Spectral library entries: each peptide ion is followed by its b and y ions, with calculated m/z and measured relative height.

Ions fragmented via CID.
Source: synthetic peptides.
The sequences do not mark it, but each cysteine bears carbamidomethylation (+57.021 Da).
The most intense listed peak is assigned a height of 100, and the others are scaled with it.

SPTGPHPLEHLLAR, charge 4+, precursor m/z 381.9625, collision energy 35
185.092/15 = b2
236.666/5 = y4(2+)
246.156/5 = y2
289.140/4 = b6(2+)
305.195/2 = y5(2+)
316.859/29 = y8(3+)
351.842/2 = b10(3+)
359.240/13 = y3
362.545/3 = y9(3+)
394.896/6 = y10(3+)
413.903/19 = y11(3+)
426.259/2 = y7(2+)
447.586/100 = y12(3+)
450.910/7 = b13(3+)
472.324/3 = y4
474.785/21 = y8(2+)
479.937/22 = y13(3+)
527.259/10 = b10(2+)
543.314/2 = y9(2+)
577.273/2 = b6

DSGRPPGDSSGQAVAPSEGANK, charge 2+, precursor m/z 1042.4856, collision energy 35
389.214/11 = y4
416.189/7 = b4
513.242/1 = b5
518.257/2 = y5
605.289/4 = y6
608.302/1 = y13(2+)
610.294/5 = b6
656.300/1 = b14(2+)
667.316/11 = b7
691.818/2 = b15(2+)
702.342/75 = y7
737.842/2 = y16(2+)
773.379/47 = y8
782.343/71 = b8
783.861/17 = b17(2+)
834.895/2 = y18(2+)
848.382/1 = b18(2+)
869.375/6 = b9
872.447/8 = y9
912.945/6 = y19(2+)
941.456/10 = y20(2+)
943.484/8 = y10
956.407/2 = b10
984.972/100 = y21(2+)
1013.428/2 = b11
1128.564/3 = y12
1141.487/8 = b12
1212.524/9 = b13
1215.596/1 = y13
1302.628/55 = y14
1311.592/59 = b14
1382.630/99 = b15
1474.677/2 = y16
1479.682/2 = b16
1566.714/3 = b17
1668.782/12 = y18
1695.757/16 = b18
1752.778/1 = b19
1823.815/5 = b20
1824.883/3 = y19

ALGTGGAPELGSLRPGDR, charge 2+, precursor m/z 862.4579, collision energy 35
444.220/39 = y4
485.775/8 = y9(2+)
528.278/2 = b7
598.823/22 = y11(2+)
625.330/2 = b8
634.341/7 = y12(2+)
662.852/6 = y13(2+)
691.363/8 = y14(2+)
741.887/6 = y15(2+)
754.373/5 = b9
770.397/21 = y16(2+)
800.437/1 = y7
826.939/6 = y17(2+)
924.479/1 = b11
970.543/7 = y9
1196.638/3 = y11
1280.696/48 = b14
1434.770/2 = b16
1549.797/100 = b17

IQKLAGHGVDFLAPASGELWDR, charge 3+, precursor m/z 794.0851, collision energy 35
242.150/1 = b2
452.772/1 = b9(2+)
467.225/1 = y8(2+)
476.225/4 = y3
510.285/3 = b10(2+)
515.751/29 = y9(2+)
551.270/9 = y10(2+)
554.366/2 = b5
583.819/5 = b11(2+)
589.309/6 = y4
611.388/4 = b6
640.362/20 = b12(2+)
675.880/100 = b13(2+)
681.346/1 = y12(2+)
718.352/10 = y5
724.406/5 = b14(2+)
738.859/5 = y13(2+)
748.446/7 = b7
759.925/16 = b15(2+)
775.373/45 = y6
803.441/4 = b16(2+)
805.468/1 = b8
816.904/3 = y15(2+)
831.952/3 = b17(2+)
862.405/16 = y7
885.434/2 = y16(2+)
896.473/3 = b18(2+)
904.536/4 = b9
913.945/3 = y17(2+)
933.442/7 = y8
949.463/3 = y18(2+)
953.015/5 = b19(2+)
1006.005/4 = y19(2+)
1019.563/3 = b10
1030.495/71 = y9
1046.055/2 = b20(2+)
1070.053/7 = y20(2+)
1101.532/14 = y10
1103.568/6 = b21(2+)
1134.082/2 = y21(2+)
1214.616/4 = y11
1279.716/5 = b12
1350.753/17 = b13

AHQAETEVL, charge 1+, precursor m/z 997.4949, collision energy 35
337.162/3 = b3
408.199/3 = b4
537.242/8 = b5
638.289/6 = b6
767.332/32 = b7
789.399/3 = y7
866.400/100 = b8

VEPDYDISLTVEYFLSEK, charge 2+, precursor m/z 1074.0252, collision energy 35
604.261/4 = b5
623.340/2 = y5
714.885/1 = y12(2+)
719.288/1 = b6
786.403/4 = y6
832.372/4 = b7
915.446/6 = y7
919.404/5 = b8
959.970/100 = y16(2+)
1014.514/7 = y8
1032.488/7 = b9
1115.562/18 = y9
1133.536/2 = b10
1228.646/13 = y10
1232.604/1 = b11
1315.678/20 = y11
1361.647/2 = b12
1428.762/8 = y12
1543.789/6 = y13
1706.852/3 = y14
1784.863/2 = b15
1918.932/2 = y16

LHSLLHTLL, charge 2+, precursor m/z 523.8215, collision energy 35
245.186/6 = y2
251.150/45 = b2
338.182/6 = b3
346.234/3 = y3
351.208/5 = b6(2+)
401.732/40 = b7(2+)
451.266/3 = b4
458.274/100 = b8(2+)
467.279/29 = y8(2+)
483.293/9 = y4
564.350/6 = b5
596.377/4 = y5
701.409/13 = b6
709.461/5 = y6
796.493/57 = y7
802.457/11 = b7
915.541/3 = b8

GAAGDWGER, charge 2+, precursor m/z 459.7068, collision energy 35
175.119/4 = y1
200.103/11 = b3
257.124/5 = b4
304.162/3 = y2
331.648/2 = y5(2+)
361.183/21 = y3
372.151/16 = b5
395.678/100 = y7(2+)
431.196/5 = y8(2+)
547.262/28 = y4
558.231/11 = b6
615.252/2 = b7
662.289/15 = y5
719.311/47 = y6
744.295/4 = b8
790.348/27 = y7

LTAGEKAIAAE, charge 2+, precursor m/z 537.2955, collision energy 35
215.139/30 = b2
219.098/45 = y2
286.176/2 = b3
290.135/28 = y3
336.190/1 = b7(2+)
343.198/5 = b4
392.732/2 = b8(2+)
394.711/1 = y8(2+)
403.219/8 = y4
428.250/11 = b9(2+)
430.230/14 = y9(2+)
463.769/43 = b10(2+)
472.240/18 = b5
474.256/7 = y5
480.753/15 = y10(2+)
600.335/7 = b6
602.351/19 = y6
671.372/15 = b7
731.393/15 = y7
784.456/76 = b8
788.415/33 = y8
855.493/92 = b9
859.452/100 = y9
926.531/90 = b10
960.500/5 = y10

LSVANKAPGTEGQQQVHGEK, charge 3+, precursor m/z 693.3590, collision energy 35
201.123/1 = b2
276.155/2 = y2
285.156/1 = y5(2+)
300.192/3 = b3
333.177/28 = y3
342.706/2 = b7(2+)
371.229/3 = b4
413.214/6 = y7(2+)
470.236/38 = y4
477.244/2 = y8(2+)
485.272/6 = b5
505.754/35 = y9(2+)
534.788/5 = b11(2+)
563.299/2 = b12(2+)
569.304/19 = y5
570.276/20 = y10(2+)
613.367/12 = b6
620.799/12 = y11(2+)
627.328/63 = b13(2+)
649.310/13 = y12(2+)
684.404/35 = b7
697.363/6 = y6
733.355/64 = y14(2+)
755.386/11 = b15(2+)
781.457/3 = b8
797.403/24 = y15(2+)
804.921/8 = b16(2+)
825.421/24 = y7
838.478/6 = b9
854.424/55 = y16(2+)
873.450/41 = b17(2+)
889.943/100 = y17(2+)
901.961/9 = b18(2+)
939.526/63 = b10
953.480/6 = y8
966.482/30 = b19(2+)
982.993/28 = y19(2+)
1010.501/19 = y9
1068.568/10 = b11
1125.590/4 = b12
1139.544/5 = y10
1253.648/3 = b13
1297.613/2 = y12
1394.666/10 = y13
1465.703/2 = y14

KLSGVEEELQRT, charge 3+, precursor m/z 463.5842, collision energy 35
202.616/2 = y3(2+)
242.186/6 = b2
243.158/1 = b5(2+)
259.158/22 = y4(2+)
276.167/34 = y2
307.679/6 = b6(2+)
323.680/5 = y5(2+)
329.218/5 = b3
372.200/11 = b7(2+)
386.240/23 = b4
388.201/14 = y6(2+)
404.225/100 = y3
436.722/48 = b8(2+)
452.722/15 = y7(2+)
485.308/35 = b5
493.264/42 = b9(2+)
502.256/2 = y8(2+)
517.309/51 = y4
530.767/4 = y9(2+)
557.293/25 = b10(2+)
574.283/3 = y10(2+)
614.351/23 = b6
630.825/3 = y11(2+)
635.344/72 = b11(2+)
646.352/14 = y5
743.393/12 = b7
775.394/4 = y6
872.436/23 = b8
985.520/3 = b9

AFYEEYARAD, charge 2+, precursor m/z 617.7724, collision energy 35
205.082/12 = y2
219.113/9 = b2
298.145/1 = y5(2+)
361.183/34 = y3
362.667/5 = y6(2+)
382.176/10 = b3
427.188/2 = y7(2+)
432.220/34 = y4
508.720/58 = y8(2+)
511.219/15 = b4
515.735/77 = b8(2+)
551.254/100 = b9(2+)
582.254/13 = y9(2+)
595.283/55 = y5
640.261/15 = b5
724.326/34 = y6
803.325/21 = b6
853.369/35 = y7
874.362/24 = b7
1016.432/36 = y8
1030.463/54 = b8
1101.500/8 = b9